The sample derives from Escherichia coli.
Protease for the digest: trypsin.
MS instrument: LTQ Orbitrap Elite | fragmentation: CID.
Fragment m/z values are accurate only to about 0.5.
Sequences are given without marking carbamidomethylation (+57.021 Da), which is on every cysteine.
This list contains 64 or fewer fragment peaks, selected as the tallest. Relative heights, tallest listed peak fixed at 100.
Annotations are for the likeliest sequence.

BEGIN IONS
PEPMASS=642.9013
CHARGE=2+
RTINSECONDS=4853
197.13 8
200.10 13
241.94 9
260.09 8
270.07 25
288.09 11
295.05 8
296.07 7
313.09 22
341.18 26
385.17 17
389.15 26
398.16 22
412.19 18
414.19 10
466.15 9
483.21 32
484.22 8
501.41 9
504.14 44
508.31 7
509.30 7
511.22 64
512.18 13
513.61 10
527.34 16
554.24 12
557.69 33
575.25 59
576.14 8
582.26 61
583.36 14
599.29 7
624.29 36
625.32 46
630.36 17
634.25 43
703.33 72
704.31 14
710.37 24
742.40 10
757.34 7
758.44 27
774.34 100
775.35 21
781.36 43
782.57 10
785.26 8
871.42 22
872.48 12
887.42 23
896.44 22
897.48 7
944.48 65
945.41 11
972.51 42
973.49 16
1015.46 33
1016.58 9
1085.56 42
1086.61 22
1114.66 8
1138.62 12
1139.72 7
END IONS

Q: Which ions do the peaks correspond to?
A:
y2	260.09
y4	501.41
y5	630.36
y6	758.44
y7	871.42
y8	972.51
y9	1085.56
b2	200.10
b3	313.09
b4	414.19
b5	527.34
b10	1138.62
y4-H2O	483.21
b3-H2O	295.05
parent-H2O++	634.25
y7 iso1	872.48
y8 iso1	973.49
y9 iso1	1086.61
b10 iso1	1139.72

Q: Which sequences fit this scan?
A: AKLTLQEQLLK
Posterior probability: 99%